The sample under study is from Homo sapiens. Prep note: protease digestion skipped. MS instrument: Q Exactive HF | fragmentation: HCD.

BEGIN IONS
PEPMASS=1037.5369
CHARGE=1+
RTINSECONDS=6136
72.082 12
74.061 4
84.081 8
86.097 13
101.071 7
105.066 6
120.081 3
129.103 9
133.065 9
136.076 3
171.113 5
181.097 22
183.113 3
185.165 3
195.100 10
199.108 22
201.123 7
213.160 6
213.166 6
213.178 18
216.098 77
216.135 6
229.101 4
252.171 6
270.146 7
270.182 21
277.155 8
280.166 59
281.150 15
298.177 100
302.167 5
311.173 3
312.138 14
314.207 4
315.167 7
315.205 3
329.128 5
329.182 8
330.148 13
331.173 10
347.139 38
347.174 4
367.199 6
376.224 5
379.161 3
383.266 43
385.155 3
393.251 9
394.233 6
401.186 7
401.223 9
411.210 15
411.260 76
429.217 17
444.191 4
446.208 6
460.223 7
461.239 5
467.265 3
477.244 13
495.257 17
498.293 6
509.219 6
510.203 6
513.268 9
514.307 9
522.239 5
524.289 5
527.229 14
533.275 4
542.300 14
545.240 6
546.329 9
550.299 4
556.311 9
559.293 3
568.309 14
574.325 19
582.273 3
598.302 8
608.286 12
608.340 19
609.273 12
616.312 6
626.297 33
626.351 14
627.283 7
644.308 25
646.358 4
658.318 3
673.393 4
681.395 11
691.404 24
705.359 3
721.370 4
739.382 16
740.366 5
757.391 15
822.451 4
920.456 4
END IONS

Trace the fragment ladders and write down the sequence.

The precursor ion at m/z 1037.5369 carries charge 1+, so its neutral mass is 1036.530 Da.

Stepping through the y ions from the C-terminus, beginning from water plus a proton (19.018):
y2 281.150: +262.132 = possibly V + Y (order not shown)
y3 394.233: +113.083 = L/I
y 691.404: +297.171 = an unassigned stretch
y 822.451: +131.047 = M
MH+ exceeds the last y ion by 215.09, corresponding to possibly N + T, or Q + S (order not shown)

b ions read from the N-terminal end; the starting point is a proton (1.007):
b2 216.098: +215.091 = possibly N + T, or Q + S (order not shown)
b3 347.139: +131.041 = M
b4 444.191: +97.052 = P
b5 545.240: +101.049 = T
b6 644.308: +99.068 = V
b7 757.391: +113.083 = L/I
b8 920.456: +163.065 = Y
End of the b ladder to MH+ - H2O: 99.07 = V

Result: <gap 215.091>MPTVLYV, incomplete where a mass is shown. Any L could be I.

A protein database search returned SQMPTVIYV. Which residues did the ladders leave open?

- SQ: calculated 215.091, observed 215.091
Calculated mass 1036.526 Da; observed 1036.530 Da.

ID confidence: secure
Peak annotations:
72.082	imm(V)
74.061	imm(T)
86.097	imm(L/I)
101.071	imm(Q)
136.076	imm(Y)
216.098	b2
280.166	internal PTV-H2O
281.150	y2
298.177	internal PTV
312.138	internal MPT-H2O
314.207	internal TVI
330.148	internal MPT
347.139	b3
376.224	y3-H2O
394.233	y3
411.260	internal PTVI
429.217	internal MPTV
444.191	b4
527.229	b5-H2O
545.240	b5
574.325	internal PTVIY
616.312	a6
626.297	b6-H2O
627.283	b6-NH3
644.308	b6
673.393	y6-H2O
691.404	y6
739.382	b7-H2O
740.366	b7-NH3
757.391	b7
822.451	y7
920.456	b8